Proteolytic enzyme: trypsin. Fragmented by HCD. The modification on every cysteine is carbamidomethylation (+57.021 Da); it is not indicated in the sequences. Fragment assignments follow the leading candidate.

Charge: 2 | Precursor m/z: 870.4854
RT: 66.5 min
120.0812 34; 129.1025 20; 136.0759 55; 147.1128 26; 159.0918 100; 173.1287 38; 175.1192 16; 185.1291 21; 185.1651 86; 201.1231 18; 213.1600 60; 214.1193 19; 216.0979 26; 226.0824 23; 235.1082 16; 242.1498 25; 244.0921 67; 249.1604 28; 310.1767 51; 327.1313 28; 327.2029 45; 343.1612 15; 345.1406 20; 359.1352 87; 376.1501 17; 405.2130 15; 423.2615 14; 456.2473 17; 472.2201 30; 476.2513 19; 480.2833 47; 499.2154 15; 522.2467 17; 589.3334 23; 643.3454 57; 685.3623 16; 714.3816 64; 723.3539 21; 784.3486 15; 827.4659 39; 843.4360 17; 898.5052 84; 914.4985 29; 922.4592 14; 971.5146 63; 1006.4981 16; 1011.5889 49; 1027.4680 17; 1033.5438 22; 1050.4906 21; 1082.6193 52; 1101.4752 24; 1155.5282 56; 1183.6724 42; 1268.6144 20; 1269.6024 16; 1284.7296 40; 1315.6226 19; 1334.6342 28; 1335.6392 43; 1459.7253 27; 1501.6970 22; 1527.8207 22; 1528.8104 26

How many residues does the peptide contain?
Peptide length = 16 residues.

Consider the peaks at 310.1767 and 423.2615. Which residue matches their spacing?
Spacing 113.0848 -> leucine or isoleucine (L/I), residue mass 113.0841.

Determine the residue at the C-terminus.
Lysine, symbol K.

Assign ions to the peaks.
m/z 147.1128: y1
m/z 310.1767: y2
m/z 423.2615: y3
m/z 480.2833: y4
m/z 643.3454: y5
m/z 714.3816: y6
m/z 827.4659: y7
m/z 898.5052: y8
m/z 1011.5889: y9
m/z 1082.6193: y10
m/z 1183.6724: y11
m/z 1284.7296: y12
m/z 1527.8207: y14
m/z 213.1600: b2
m/z 327.2029: b3
m/z 456.2473: b4
m/z 129.1025: y1-H2O
m/z 185.1651: a2
m/z 185.1291: int. AI
m/z 214.1193: int. VN
m/z 216.0979: int. NE-CO
m/z 226.0824: int. NE-H2O
m/z 235.1082: int. AY
m/z 244.0921: int. NE
m/z 327.1313: int. NET-H2O
m/z 343.1612: int. VNE
m/z 345.1406: int. NET
m/z 405.2130: int. LAYG
m/z 136.0759: imm. Y

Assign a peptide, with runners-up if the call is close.
IVNETTAIALAYGIYK [very strong]
Probably co-isolated: DGWLIGAAATFDSSSNK (2+), giving b3 359.1352, b4 472.2201, y7 784.3486, y10 1027.4680, y12 1155.5282, y13 1268.6144